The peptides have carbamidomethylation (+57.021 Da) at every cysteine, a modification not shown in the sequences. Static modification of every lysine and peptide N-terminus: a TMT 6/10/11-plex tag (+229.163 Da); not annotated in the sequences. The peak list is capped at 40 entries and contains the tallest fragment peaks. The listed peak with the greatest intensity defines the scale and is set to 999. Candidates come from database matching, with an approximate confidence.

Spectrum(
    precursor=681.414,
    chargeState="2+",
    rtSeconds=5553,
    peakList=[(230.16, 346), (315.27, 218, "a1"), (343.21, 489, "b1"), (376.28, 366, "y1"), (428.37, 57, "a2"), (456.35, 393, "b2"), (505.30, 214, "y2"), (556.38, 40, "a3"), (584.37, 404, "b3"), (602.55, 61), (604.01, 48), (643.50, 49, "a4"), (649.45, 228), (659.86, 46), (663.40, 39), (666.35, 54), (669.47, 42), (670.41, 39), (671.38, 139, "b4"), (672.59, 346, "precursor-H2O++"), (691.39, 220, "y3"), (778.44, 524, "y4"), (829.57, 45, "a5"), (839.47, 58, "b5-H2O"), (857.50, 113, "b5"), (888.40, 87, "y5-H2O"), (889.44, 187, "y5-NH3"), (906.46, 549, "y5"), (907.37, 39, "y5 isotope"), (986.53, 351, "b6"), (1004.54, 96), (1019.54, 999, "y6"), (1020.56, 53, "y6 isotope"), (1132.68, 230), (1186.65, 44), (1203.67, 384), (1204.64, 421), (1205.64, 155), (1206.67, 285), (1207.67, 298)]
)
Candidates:
  IIQSWEK | 99%
PTMs: only the fixed ones; Elemental formula: C58[13C]8H106N12[15N]2O16; Theoretical neutral mass: 1360.8120 Da; Bond coverage: 6 of 6; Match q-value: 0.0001; Neutral mass: 1360.813 Da; Stretches of unproven order: none

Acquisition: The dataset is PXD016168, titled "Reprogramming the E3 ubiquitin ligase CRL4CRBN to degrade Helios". Taxonomy: Homo sapiens. The sample: run type: fraction series; strain: Jurkat; material: cells; health: T-cell acute lymphoblastic leukemia cell line; time: 4 hours; tmt channels: vehicle (DMSO) x3, ALV1 1 µM, ALV2 1 µM; fraction: 6. Cleavage enzyme: trypsin. Precursors were fragmented using CID; instrument: Orbitrap Fusion Lumos. Fragment masses are of low resolution, good to about 0.5 m/z.